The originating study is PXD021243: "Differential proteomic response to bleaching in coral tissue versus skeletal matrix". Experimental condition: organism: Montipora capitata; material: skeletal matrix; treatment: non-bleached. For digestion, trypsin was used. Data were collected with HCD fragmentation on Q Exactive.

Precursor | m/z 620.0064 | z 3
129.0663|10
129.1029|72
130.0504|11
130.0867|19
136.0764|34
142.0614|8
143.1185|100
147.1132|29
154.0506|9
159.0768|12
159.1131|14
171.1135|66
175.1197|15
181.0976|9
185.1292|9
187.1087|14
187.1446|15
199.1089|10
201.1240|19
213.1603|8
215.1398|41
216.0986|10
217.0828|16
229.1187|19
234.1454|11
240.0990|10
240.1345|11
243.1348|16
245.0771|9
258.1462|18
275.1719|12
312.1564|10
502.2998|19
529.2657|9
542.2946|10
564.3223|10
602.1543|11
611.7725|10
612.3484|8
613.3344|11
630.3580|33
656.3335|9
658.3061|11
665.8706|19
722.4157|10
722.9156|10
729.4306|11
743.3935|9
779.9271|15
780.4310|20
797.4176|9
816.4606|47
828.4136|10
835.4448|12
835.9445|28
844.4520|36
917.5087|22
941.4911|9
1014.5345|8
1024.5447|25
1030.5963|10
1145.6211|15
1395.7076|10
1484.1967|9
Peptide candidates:
#1 ALEDVGKDLTSVQNLQK 99%
Modifications: none | Formula: C79H136N22O29 | Monoisotopic mass: 1856.9844 Da | Intensity explained: 34% | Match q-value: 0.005 | Precursor neutral mass: 1856.997 Da | Specificity: one end was not made by the enzyme
Peak identities: y1 +K (147.1132), y2 +Q (275.1719), y4 +NL (502.2998), y5 +Q (630.3580), y6 +V (729.4306), y7 +S (816.4606), y8 +T (917.5087), y9 +L (1030.5963), y10 +D (1145.6211), y12(2+) +GK (665.8706), b2 +AL (185.1292), b8 (828.4136), b9 +L (941.4911), y1-18 (129.1029), y1-17 (130.0867), y2-17 (258.1462), y5-17 (613.3344), b10-18 (1024.5447)